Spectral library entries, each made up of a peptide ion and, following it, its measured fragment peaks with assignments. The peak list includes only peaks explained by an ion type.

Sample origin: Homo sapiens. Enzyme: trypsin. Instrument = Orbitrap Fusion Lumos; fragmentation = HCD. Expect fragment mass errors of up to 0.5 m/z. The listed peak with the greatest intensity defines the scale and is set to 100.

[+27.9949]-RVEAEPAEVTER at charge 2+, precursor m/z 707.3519
> 175.11 / 59 "y1"
> 185.13 / 17 "b1"
> 267.15 / 12 "b2-17"
> 284.18 / 8 "b2"
> 287.19 / 8 "y2-17"
> 304.20 / 7 "y2"
> 355.66 / 6 "b6^2+"
> 388.18 / 16 "y3-17"
> 396.24 / 28 "b3-17"
> 413.19 / 27 "b3"
> 414.15 / 8 "b3 isotope"
> 455.91 / 9 "b8^2+"
> 467.19 / 14 "b4-17"
> 484.13 / 7 "b4"
> 504.25 / 40 "y4"
> 505.31 / 9 "y4 isotope"
> 585.25 / 12 "a5"
> 613.28 / 45 "b5"
> 614.29 / 10 "b5 isotope"
> 698.50 / 55 "p-18^2+"
> 781.37 / 9 "b7"
> 784.32 / 10 "y7-17"
> 801.37 / 100 "y7"
> 802.40 / 29 "y7 isotope"
> 882.42 / 8 "a8"
> 910.42 / 41 "b8"
> 911.32 / 16 "b8 isotope"
> 930.50 / 13 "y8"
> 931.50 / 7 "y8 isotope"
> 1001.49 / 30 "y9"
> 1002.48 / 10 "y9 isotope"
> 1009.47 / 20 "b9"
> 1010.42 / 12 "b9 isotope"
> 1110.61 / 9 "b10"
> 1130.49 / 15 "y10"
> 1239.53 / 32 "b11"
> 1240.55 / 26 "b11 isotope"
Certainty: fairly confident, 85%

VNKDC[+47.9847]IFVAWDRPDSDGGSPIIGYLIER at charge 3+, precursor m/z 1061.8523
> 175.12 / 5 "y1"
> 457.23 / 9 "b4"
> 608.19 / 7 "b5"
> 693.31 / 8 "y5"
> 721.36 / 5 "b6"
> 750.25 / 8 "y6"
> 863.50 / 3 "y7"
> 868.35 / 5 "b7"
> 923.20 / 14 "y17^2+ or b25^3+"
> 967.34 / 6 "b8"
> 980.53 / 10 "y18^2+"
> 1020.41 / 3 "b9-18"
> 1073.69 / 46 "y9 or y19^2+"
> 1109.23 / 86 "y20^2+"
> 1158.74 / 39 "y21^2+"
> 1232.30 / 100 "y22^2+"
> 1274.67 / 14 "y12"
> 1275.62 / 11 "y12 isotope"
> 1288.84 / 10 "y23^2+"
> 1476.69 / 8 "y14"
Certainty: fairly confident, 85%